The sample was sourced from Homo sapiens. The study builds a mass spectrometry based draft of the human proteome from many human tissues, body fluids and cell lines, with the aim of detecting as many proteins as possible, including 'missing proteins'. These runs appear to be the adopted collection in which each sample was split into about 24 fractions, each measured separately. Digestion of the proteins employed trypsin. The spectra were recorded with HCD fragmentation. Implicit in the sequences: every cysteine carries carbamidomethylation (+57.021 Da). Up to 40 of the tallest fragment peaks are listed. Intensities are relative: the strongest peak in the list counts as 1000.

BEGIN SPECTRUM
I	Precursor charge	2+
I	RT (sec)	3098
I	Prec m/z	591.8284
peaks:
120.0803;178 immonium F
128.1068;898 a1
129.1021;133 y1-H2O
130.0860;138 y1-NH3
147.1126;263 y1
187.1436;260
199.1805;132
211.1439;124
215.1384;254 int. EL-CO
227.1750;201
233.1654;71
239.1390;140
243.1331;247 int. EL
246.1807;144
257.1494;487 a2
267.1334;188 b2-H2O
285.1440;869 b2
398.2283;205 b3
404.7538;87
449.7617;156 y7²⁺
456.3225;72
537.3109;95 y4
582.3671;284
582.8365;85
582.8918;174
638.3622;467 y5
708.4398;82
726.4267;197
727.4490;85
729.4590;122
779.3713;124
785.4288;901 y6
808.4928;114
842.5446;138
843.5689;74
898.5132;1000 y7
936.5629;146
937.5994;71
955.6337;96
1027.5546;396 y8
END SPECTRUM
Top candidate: [Acetyl]-LELFTSRFK
Probability correct: 0.99
Alternative assignments: none
PTMs: acetylation on the N-terminus; Molecular formula: C56H87N13O15; Theoretical neutral mass: 1181.6445 Da; Error: -1.9 ppm; Matched intensity: 69%; Neutral mass: 1181.642 Da; Residues whose order the peaks leave open: S6-F8